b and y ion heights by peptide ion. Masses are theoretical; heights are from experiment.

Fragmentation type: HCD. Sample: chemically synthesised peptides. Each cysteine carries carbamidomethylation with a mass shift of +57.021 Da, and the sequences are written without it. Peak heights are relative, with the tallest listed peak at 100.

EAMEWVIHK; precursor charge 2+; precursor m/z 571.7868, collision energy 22
[
147.113; 33 "y1"
201.087; 38 "b2"
284.172; 46 "y2"
332.127; 14 "b3"
397.256; 36 "y3"
406.227; 13 "y6++"
461.170; 8 "b4"
471.747; 100 "y7++"
496.324; 43 "y4"
507.265; 22 "y8++"
647.249; 7 "b5"
682.404; 65 "y5"
746.318; 15 "b6"
811.446; 54 "y6"
942.487; 51 "y7"
996.461; 24 "b8"
1013.524; 5 "y8"
]

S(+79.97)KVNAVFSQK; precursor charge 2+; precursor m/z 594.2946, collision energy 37
[
147.113; 46 "y1"
275.171; 20 "y2"
296.101; 6 "b2"
362.203; 83 "y3"
509.272; 75 "y4"
510.795; 5 "y9++"
608.340; 32 "y5"
679.377; 33 "y6"
793.420; 100 "y7"
892.489; 56 "y8"
]

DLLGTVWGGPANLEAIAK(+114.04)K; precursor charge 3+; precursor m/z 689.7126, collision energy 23
[
147.113; 2 "y1"
229.118; 43 "b2"
342.202; 19 "b3"
389.251; 3 "y2"
399.224; 7 "b4"
443.771; 2 "y7++"
460.288; 10 "y3"
500.271; 9 "b5"
500.793; 2 "y8++"
573.372; 7 "y4"
584.838; 4 "y10++"
599.340; 10 "b6"
613.349; 13 "y11++"
641.859; 32 "y12++"
644.409; 14 "y5"
734.899; 93 "y13++"
773.452; 13 "y6"
784.433; 34 "y14++"
785.419; 9 "b7"
834.957; 21 "y15++"
842.441; 3 "b8"
863.468; 100 "y16++"
886.536; 3 "y7"
899.462; 1 "b9"
920.010; 48 "y17++"
1000.579; 2 "y8"
1168.668; 2 "y10"
1181.595; 1 "b12"
1225.690; 2 "y11"
1282.711; 4 "y12"
]

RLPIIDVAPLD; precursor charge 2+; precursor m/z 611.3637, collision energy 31
[
247.129; 9 "y2"
270.192; 2 "b2"
344.182; 69 "y3"
354.724; 5 "b6++"
404.258; 9 "b7++"
415.219; 7 "y4"
439.777; 6 "b8++"
480.329; 3 "b4"
488.303; 2 "b9++"
593.413; 5 "b5"
708.440; 33 "b6"
807.509; 21 "b7"
878.546; 100 "b8"
]

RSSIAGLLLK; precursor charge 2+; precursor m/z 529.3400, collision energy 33
[
147.113; 53 "y1"
258.150; 3 "b5++"
260.197; 41 "y2"
286.661; 3 "b6++"
343.203; 9 "b7++"
373.281; 9 "y3"
572.315; 38 "b6"
685.399; 85 "b7"
798.483; 100 "b8"
911.567; 38 "b9"
]

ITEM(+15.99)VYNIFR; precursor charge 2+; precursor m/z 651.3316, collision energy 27
[
175.119; 13 "y1"
215.139; 28 "b2"
322.187; 31 "y2"
344.182; 7 "b3"
406.227; 2 "y6++"
435.271; 15 "y3"
479.744; 16 "y7++"
491.217; 16 "b4"
544.266; 22 "y8++"
549.314; 42 "y4"
590.285; 9 "b5"
594.790; 29 "y9++"
712.378; 100 "y5"
753.349; 3 "b6"
811.446; 57 "y6"
867.392; 3 "b7"
958.482; 44 "y7"
980.476; 3 "b8"
1087.524; 48 "y8"
1188.572; 21 "y9"
]

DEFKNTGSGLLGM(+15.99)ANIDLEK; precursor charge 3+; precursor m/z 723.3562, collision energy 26
[
147.113; 10 "y1"
245.077; 14 "b2"
276.155; 7 "y2"
389.239; 7 "y3"
392.145; 2 "b3"
468.707; 10 "b9++"
475.237; 12 "y8++"
503.747; 15 "y9++"
504.266; 22 "y4"
525.249; 15 "b10++"
560.289; 28 "y10++"
581.791; 4 "b11++"
610.301; 7 "b12++"
617.350; 10 "y5"
634.283; 2 "b5"
683.819; 2 "b13++"
717.369; 12 "y14++"
719.338; 1 "b14++"
731.393; 24 "y6"
735.331; 4 "b6"
776.359; 2 "b15++"
792.352; 2 "b7"
802.430; 42 "y7"
832.901; 4 "b16++"
879.384; 4 "b8"
888.962; 1 "y17++"
936.406; 43 "b9"
946.957; 2 "b18++"
949.466; 22 "y8"
962.496; 5 "y18++"
1006.487; 100 "y9"
1049.490; 42 "b10"
1119.571; 27 "y10"
1162.574; 11 "b11"
1219.595; 2 "b12"
]

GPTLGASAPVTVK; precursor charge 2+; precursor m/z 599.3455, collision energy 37
[
147.113; 18 "y1"
155.081; 64 "b2"
246.181; 12 "y2"
256.129; 100 "b3"
347.229; 38 "y3"
369.213; 8 "b4"
426.235; 3 "b5"
446.297; 2 "y4"
543.350; 98 "y5"
584.304; 6 "b7"
614.387; 20 "y6"
701.419; 30 "y7"
772.456; 22 "y8"
829.478; 98 "y9"
942.562; 25 "y10"
1043.609; 15 "y11"
]

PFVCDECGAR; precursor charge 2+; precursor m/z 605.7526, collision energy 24
[
175.119; 3 "y1"
245.128; 68 "b2"
303.178; 3 "y3"
344.197; 30 "b3"
434.158; 3 "y7++"
463.208; 9 "y4"
483.692; 6 "y8++"
504.228; 6 "b4"
557.226; 9 "y9++"
592.251; 15 "y5"
619.254; 9 "b5"
707.278; 18 "y6"
748.297; 2 "b6"
867.308; 82 "y7"
966.377; 100 "y8"
1113.445; 25 "y9"
]

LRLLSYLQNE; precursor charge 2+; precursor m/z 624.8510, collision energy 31
[
148.060; 34 "y1"
262.103; 62 "y2"
270.192; 8 "b2"
373.732; 4 "b6++"
383.277; 5 "b3"
390.162; 14 "y3"
430.274; 10 "b7++"
494.303; 7 "b8++"
496.361; 33 "b4"
503.246; 6 "y4"
551.324; 3 "b9++"
583.393; 24 "b5"
746.456; 100 "b6"
859.540; 90 "b7"
987.599; 93 "b8"
1101.641; 7 "b9"
1135.611; 2 "y9"
]

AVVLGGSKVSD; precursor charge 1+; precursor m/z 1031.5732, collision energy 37
[
171.113; 95 "b2"
221.077; 4 "y2"
270.181; 100 "b3"
320.145; 2 "y3"
383.265; 5 "b4"
440.287; 3 "b5"
448.240; 14 "y4"
497.308; 7 "b6"
535.272; 3 "y5"
584.340; 4 "b7"
592.294; 3 "y6"
649.315; 7 "y7"
712.435; 2 "b8"
762.399; 3 "y8"
811.504; 12 "b9"
]

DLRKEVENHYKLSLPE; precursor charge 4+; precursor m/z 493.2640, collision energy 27
[
148.060; 5 "y1"
245.113; 82 "y2"
321.682; 1 "b5++"
371.216; 1 "b6++"
374.528; 2 "b9+++"
425.239; 6 "y7++"
435.738; 1 "b7++"
471.581; 1 "b11+++"
493.769; 23 "y8++"
509.276; 5 "b12+++"
513.314; 1 "b4"
538.286; 9 "b13+++"
575.981; 100 "b14+++"
608.332; 2 "b15+++"
642.820; 4 "b10++"
686.408; 1 "y6"
706.868; 5 "b11++"
763.410; 7 "b12++"
806.926; 5 "b13++"
]

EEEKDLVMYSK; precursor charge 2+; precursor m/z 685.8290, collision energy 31
[
147.113; 51 "y1"
234.145; 100 "y2"
259.092; 25 "b2"
388.135; 5 "b3"
397.208; 67 "y3"
422.208; 3 "b7++"
492.265; 17 "y8++"
516.230; 3 "b4"
528.249; 71 "y4"
556.786; 34 "y9++"
621.308; 12 "y10++"
627.317; 33 "y5"
631.257; 15 "b5"
740.401; 34 "y6"
744.341; 12 "b6"
843.409; 18 "b7"
855.428; 82 "y7"
974.450; 22 "b8"
983.523; 36 "y8"
1112.566; 31 "y9"
1137.513; 6 "b9"
1224.545; 5 "b10"
]